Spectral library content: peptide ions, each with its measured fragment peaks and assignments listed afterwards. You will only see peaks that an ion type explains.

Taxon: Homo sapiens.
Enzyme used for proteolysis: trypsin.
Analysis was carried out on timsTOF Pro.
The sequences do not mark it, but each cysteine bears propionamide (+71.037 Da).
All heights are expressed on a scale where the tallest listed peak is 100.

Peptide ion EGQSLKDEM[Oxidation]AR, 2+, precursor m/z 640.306
965.470 ... 33 = y8
887.419 ... 6 = b8
878.440 ... 20 = y7
814.444 ... 9 = y7-CH4SO
765.357 ... 68 = y6
740.359 ... 16 = b7-H2O
701.359 ... 46 = y6-CH4SO
637.268 ... 37 = y5
631.298 ... 46 = precursor-H2O^2
608.304 ... 100 = precursor-CH4SO^2
575.790 ... 12 = y10^2
573.266 ... 19 = y5-CH4SO
543.781 ... 13 = y10-CH4SO^2
538.759 ... 11 = y9-NH3^2
538.264 ... 20 = y9-H2O^2
522.237 ... 21 = y4
497.234 ... 6 = b5-H2O
483.238 ... 10 = y8^2
402.162 ... 15 = b4
384.154 ... 12 = b4-H2O
297.117 ... 7 = b3-H2O
273.122 ... 6 = GQS internal
Match confidence: very strong, 99%

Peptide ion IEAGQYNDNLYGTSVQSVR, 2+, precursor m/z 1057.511
1338.645 ... 13 = y12
1264.566 ... 18 = b11-NH3
1109.583 ... 11 = y10
1100.510 ... 17 = b10-H2O
1049.007 ... 38 = precursor-NH3^2
1048.495 ... 10 = precursor-H2O^2
996.508 ... 35 = y9
927.927 ... 9 = y17-NH3^2
892.419 ... 11 = y16-NH3^2
891.394 ... 20 = b8
863.889 ... 12 = y15-NH3^2
833.444 ... 100 = y8
776.416 ... 9 = y7
675.380 ... 54 = y6
588.350 ... 16 = y5
489.271 ... 16 = y4
361.219 ... 22 = y3
315.165 ... 10 = SVQ internal
243.135 ... 10 = b2
Match confidence: very strong, 99%

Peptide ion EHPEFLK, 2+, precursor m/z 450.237
770.433 ... 3 = y6
753.353 ... 2 = b6
735.343 ... 3 = b6-H2O
640.270 ... 7 = b5
633.361 ... 91 = y5
622.263 ... 13 = b5-H2O
615.351 ... 3 = y5-H2O
612.280 ... 14 = a5
536.307 ... 14 = y4
518.301 ... 13 = y4-H2O
511.233 ... 8 = HPEF internal
493.207 ... 20 = b4
487.258 ... 15 = PEFL internal
475.193 ... 20 = b4-H2O
407.267 ... 37 = y3
385.713 ... 4 = y6^2
374.174 ... 100 = PEF internal
364.166 ... 3 = b3
346.151 ... 11 = b3-H2O
277.120 ... 3 = EF internal
267.111 ... 29 = b2
260.199 ... 6 = y2
249.100 ... 21 = b2-H2O
242.190 ... 2 = y2-H2O
239.116 ... 6 = a2
227.105 ... 22 = PE internal
Match confidence: very strong, 99%

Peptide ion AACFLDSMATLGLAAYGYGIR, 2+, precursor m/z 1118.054
1658.804 ... 8 = y16
1543.816 ... 8 = y15
1365.639 ... 13 = b13
1325.728 ... 28 = y13
1254.690 ... 8 = y12
1177.529 ... 11 = b11-H2O
1153.629 ... 27 = y11
1082.476 ... 18 = b10
1064.448 ... 14 = b10-H2O
1040.552 ... 100 = y10
983.526 ... 32 = y9
981.411 ... 23 = b9
910.378 ... 23 = b8
892.368 ... 26 = b8-H2O
882.384 ... 7 = a8
870.448 ... 52 = y8
799.413 ... 68 = y7
779.342 ... 28 = b7
761.331 ... 8 = b7-H2O
728.371 ... 48 = y6
692.309 ... 26 = b6
577.280 ... 25 = b5
565.312 ... 41 = y5
550.233 ... 10 = CFLD internal
549.290 ... 18 = a5
463.216 ... 7 = FLDS internal
345.224 ... 24 = y3
317.129 ... 23 = b3
Match confidence: very strong, 99%